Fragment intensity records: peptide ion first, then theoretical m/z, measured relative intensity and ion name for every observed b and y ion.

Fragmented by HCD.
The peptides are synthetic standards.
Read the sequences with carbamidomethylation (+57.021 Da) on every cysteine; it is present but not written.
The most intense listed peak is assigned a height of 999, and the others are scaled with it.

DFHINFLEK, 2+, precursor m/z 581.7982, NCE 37
147.113 440 y1
263.103 20 b2
276.155 280 y2
387.682 10 b6^2+
389.239 170 y3
400.162 999 b3
450.751 420 y7^2+
513.246 240 b4
524.285 30 y8^2+
536.308 120 y4
627.289 410 b5
650.351 300 y5
763.435 350 y6
774.357 360 b6
887.441 50 b7
900.494 100 y7

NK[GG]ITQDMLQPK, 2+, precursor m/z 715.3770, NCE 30
147.113 130 y1
244.166 719 y2
357.188 689 b2
372.224 150 y3
470.272 420 b3
616.349 140 y5
658.356 290 y10^2+
731.376 130 y6
859.434 160 y7
945.446 60 b7
960.482 999 y8
1058.530 80 b8
1073.566 999 y9
1186.589 150 b9

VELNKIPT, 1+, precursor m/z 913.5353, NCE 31
217.118 60 y2
229.118 230 b2
330.202 20 y3
342.202 140 b3
456.245 200 b4
458.297 20 y4
584.340 240 b5
697.424 999 b6
794.477 20 b7

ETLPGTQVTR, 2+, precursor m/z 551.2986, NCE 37
175.119 110 y1
231.098 170 b2
276.167 60 y2
375.235 90 y3
379.711 519 y7^2+
436.253 20 y8^2+
503.294 90 y4
604.341 110 y5
661.363 380 y6
758.416 999 y7
871.500 50 y8

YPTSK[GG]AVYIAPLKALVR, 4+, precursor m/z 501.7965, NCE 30
175.119 50 y1
261.123 90 b2
274.187 20 y2
293.705 30 y5^2+
346.174 30 b5^2+
350.247 30 y6^2+
362.171 40 b3
381.693 100 b6^2+
381.913 50 y10^3+
387.271 60 y3
398.774 699 y7^2+
431.227 70 b7^2+
434.292 609 y8^2+
449.203 30 b4
458.309 200 y4
490.834 360 y9^2+
512.759 10 b8^2+
519.328 20 y13^3+
548.338 20 y14^3+
572.366 999 y10^2+
582.021 50 y15^3+
586.404 180 y5
614.372 200 y16^3+
621.900 250 y11^2+
657.419 130 y12^2+
691.341 40 b5
699.488 60 y6
762.378 180 b6
778.488 20 y13^2+
796.540 519 y7
822.004 20 y14^2+
861.446 120 b7
867.577 250 y8
980.661 40 y9
1024.510 30 b8
1143.725 20 y10

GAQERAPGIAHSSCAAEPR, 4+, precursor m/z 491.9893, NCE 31
129.066 270 b2
175.119 100 y1
257.124 30 b3
271.638 30 b5^2+
272.172 999 y2
307.156 20 b6^2+
401.214 150 y3
451.551 70 y13^3+
472.251 350 y4
476.254 30 b10^2+
507.725 180 y9^2+
527.263 100 y15^3+
542.268 110 b5
543.289 140 y5
544.783 70 b11^2+
570.278 450 y16^3+
588.299 30 b12^2+
599.785 30 y11^2+
612.964 829 y17^3+
613.305 939 b6
628.296 170 y12^2+
631.815 30 b13^2+
676.822 210 y13^2+
703.319 170 y6
711.831 100 b14^2+
712.341 120 y14^2+
747.349 60 b15^2+
767.379 30 b8
782.868 50 b16^2+
790.351 220 y7
877.383 440 y8
951.501 30 b10
1014.442 70 y9
1085.479 50 y10

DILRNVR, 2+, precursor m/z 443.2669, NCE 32
175.119 280 y1
229.118 160 b2
329.211 80 y5^2+
385.753 999 y6^2+
388.230 120 y3
612.346 120 b5
711.415 80 b6

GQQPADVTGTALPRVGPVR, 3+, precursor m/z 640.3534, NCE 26
186.087 120 b2
314.146 90 b3
561.841 40 y11^2+
612.365 100 y12^2+
661.899 60 y13^2+
719.412 40 y14^2+
754.931 40 y15^2+
803.457 999 y16^2+
867.487 120 y17^2+

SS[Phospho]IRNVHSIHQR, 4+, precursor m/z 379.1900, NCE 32
175.119 270 y1
220.622 380 y3^2+
259.809 60 y6^3+
277.164 80 y4^2+
292.831 20 y7^3+
303.178 509 y2
320.680 210 y5^2+
382.879 70 y9^3+
389.209 360 y6^2+
420.574 70 y10^3+
438.744 20 y7^2+
440.236 999 y3
495.765 40 y8^2+
553.320 529 y4
573.816 10 y9^2+
640.353 909 y5
777.411 80 y6

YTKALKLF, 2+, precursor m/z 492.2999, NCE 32
166.086 999 y1
265.118 460 b2
279.170 449 y2
353.218 112 b6^2+
360.244 494 y6^2+
393.213 146 b3
407.265 427 y3
409.760 393 b7^2+
410.768 370 y7^2+
464.250 404 b4
520.349 247 y4
577.334 528 b5
591.386 505 y5
705.429 270 b6
719.481 775 y6
818.513 135 b7
820.529 326 y7

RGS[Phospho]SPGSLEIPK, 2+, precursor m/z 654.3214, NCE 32
147.113 140 y1
214.130 30 b2
244.166 999 y2
357.250 80 y3
381.128 30 b3
468.160 30 b4
486.292 20 y4
709.266 40 b7
822.351 60 b8
840.483 20 y8
927.515 20 y9
951.393 370 b9
1064.477 300 b10